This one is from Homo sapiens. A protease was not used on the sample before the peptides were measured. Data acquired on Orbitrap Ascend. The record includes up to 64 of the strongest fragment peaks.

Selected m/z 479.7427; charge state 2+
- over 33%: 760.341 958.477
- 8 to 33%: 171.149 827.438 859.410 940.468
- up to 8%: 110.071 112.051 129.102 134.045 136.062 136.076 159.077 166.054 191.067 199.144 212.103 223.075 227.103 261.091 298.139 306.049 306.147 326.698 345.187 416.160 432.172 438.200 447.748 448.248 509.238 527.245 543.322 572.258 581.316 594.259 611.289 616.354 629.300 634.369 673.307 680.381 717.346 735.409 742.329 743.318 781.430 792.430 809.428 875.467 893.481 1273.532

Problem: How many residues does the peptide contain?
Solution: 8 residues.

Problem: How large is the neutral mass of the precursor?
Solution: In daltons, 957.471, from (m/z − 1.00728) × 2.

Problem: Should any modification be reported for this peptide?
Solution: Negative.

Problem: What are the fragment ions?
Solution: 416.160: y3 +HEM | 572.258: y4 +R | 673.307: y5 +T | 760.341: y6 +S | 859.410: y7 +V | 199.144: b2 +VV | 543.322: b5 +STR | 680.381: b6 +H | 809.428: b7 +E | 261.091: y2-H2O | 742.329: y6-H2O | 743.318: y6-NH3 | 171.149: a2 | 781.430: a7 | 958.477: precursor | 345.187: internal STR | 110.071: H immonium

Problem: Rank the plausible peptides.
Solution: VVSTRHEM [confident, 99%]

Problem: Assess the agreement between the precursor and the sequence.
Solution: By calculation the m/z is 479.7424, which means an error of +0.7 ppm.

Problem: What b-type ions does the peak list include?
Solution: b2, b5, b6 and b7.